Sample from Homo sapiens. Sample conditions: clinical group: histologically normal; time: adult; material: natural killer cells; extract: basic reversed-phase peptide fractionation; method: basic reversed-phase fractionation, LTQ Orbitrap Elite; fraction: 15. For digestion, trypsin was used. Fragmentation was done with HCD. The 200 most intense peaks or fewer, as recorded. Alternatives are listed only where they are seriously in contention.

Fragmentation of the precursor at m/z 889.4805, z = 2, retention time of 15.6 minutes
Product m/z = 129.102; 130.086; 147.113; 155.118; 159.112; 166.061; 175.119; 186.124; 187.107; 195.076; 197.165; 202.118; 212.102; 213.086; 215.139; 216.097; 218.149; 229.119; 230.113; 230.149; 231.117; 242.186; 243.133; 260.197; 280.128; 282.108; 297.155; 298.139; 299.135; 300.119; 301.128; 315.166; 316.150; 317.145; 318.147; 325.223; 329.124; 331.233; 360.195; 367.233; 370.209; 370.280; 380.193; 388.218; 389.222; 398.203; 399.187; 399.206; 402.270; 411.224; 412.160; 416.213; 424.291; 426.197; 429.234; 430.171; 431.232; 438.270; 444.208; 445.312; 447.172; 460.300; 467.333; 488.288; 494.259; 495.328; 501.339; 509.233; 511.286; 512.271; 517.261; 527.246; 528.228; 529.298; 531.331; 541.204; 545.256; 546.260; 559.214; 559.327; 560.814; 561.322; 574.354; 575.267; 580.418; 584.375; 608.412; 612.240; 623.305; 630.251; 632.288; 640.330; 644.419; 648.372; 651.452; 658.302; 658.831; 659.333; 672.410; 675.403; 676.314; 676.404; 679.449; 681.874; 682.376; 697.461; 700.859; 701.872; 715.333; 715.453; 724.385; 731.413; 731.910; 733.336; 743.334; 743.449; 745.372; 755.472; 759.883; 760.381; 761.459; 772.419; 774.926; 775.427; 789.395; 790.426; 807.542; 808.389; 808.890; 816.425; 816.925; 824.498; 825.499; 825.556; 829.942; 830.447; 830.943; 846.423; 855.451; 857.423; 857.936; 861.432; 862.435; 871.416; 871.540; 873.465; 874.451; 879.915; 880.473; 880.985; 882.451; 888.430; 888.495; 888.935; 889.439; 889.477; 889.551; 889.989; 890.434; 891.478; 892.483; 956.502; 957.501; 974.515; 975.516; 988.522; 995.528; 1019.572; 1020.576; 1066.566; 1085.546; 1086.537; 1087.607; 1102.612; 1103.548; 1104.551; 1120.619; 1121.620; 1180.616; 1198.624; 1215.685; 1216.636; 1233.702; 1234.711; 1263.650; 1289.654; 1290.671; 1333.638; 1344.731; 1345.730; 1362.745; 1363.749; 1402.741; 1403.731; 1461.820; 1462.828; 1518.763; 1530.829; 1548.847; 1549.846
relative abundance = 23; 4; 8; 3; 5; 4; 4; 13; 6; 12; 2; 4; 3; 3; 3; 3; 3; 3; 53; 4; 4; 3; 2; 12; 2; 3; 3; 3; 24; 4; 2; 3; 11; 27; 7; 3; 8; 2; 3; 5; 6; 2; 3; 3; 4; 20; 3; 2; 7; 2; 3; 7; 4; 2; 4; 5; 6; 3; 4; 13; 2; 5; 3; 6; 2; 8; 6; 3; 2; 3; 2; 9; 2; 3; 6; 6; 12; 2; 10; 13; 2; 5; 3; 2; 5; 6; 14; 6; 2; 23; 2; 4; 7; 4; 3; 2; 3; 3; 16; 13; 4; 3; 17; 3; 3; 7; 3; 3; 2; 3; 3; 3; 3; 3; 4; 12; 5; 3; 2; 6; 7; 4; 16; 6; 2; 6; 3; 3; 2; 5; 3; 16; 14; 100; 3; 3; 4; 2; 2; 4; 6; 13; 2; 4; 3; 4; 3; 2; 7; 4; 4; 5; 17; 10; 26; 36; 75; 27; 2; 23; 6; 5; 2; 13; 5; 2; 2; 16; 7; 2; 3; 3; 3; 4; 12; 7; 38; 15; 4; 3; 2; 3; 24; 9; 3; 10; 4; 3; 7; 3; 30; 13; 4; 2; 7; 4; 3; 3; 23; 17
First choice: TQSVEITKTDTEGKIK
Posterior probability: 0.99
Mods: none; Calculated monoisotopic mass: 1776.9469 Da; Mass error: -0.3 ppm; Intensity explained: 49%; Protein's organism: Homo sapiens; Measured neutral mass: 1776.946 Da; Stretches of unproven order: T1-Q2, G13-K14
What each peak is: 129.102 y_1-H2O, 130.086 y_1-NH3, 147.113 y_1, 159.112 int SV-CO, 186.124 int GK, 187.107 int SV, 202.118 a_2, 212.102 b_2-H2O, 213.086 b_2-NH3, 215.139 int IT, 216.097 int QS, 229.119 int VE, 230.113 b_2, 230.149 int TK, 231.117 b_2 13C, 242.186 y_2-H2O, 243.133 int EI, 260.197 y_2, 297.155 int QSV-H2O, 298.139 int SVE-H2O, 299.135 b_3-H2O, 300.119 b_3-NH3, 315.166 int QSV, 316.150 int SVE, 317.145 b_3, 318.147 b_3 13C, 370.280 y_3-H2O, 388.218 a_4, 398.203 b_4-H2O, 399.187 b_4-NH3, 399.206 b_4-H2O 13C, 416.213 b_4, 429.234 int SVEI, 444.208 int QSVE, 445.312 y_4, 447.172 int TDTE, 517.261 a_5, 527.246 b_5-H2O, 528.228 b_5-NH3, 545.256 b_5, 546.260 b_5 13C, 560.814 y_10++, 574.354 y_5, 640.330 b_6-H2O, 675.403 y_6, 676.404 y_6 13C, 681.874 y_12++, 682.376 y_12++ 13C, 731.413 y_13++, 731.910 y_13++ 13C, 759.883 b_14++, 772.419 y_7-H2O, 774.926 y_14++, 775.427 y_14++ 13C, 790.426 y_7, 816.425 b_15++, 816.925 b_15++ 13C, 829.942 y_15-H2O++, 830.447 y_15-NH3++, 830.943 y_15-NH3++ 13C, 873.465 y_8-H2O, 874.451 y_8-NH3, 880.473 precursor-H2O++, 889.477 precursor++, 891.478 y_8, 892.483 y_8 13C, 988.522 b_9, 1019.572 y_9, 1020.576 y_9 13C, 1085.546 b_10-H2O, 1102.612 y_10-H2O, 1103.548 b_10, 1104.551 b_10 13C, 1120.619 y_10, 1121.620 y_10 13C, 1215.685 y_11-H2O, 1233.702 y_11, 1234.711 y_11 13C, 1333.638 b_12, 1344.731 y_12-H2O, 1345.730 y_12-H2O 13C, 1362.745 y_12, 1363.749 y_12 13C, 1461.820 y_13, 1462.828 y_13 13C, 1518.763 b_14, 1530.829 y_14-H2O, 1548.847 y_14, 1549.846 y_14 13C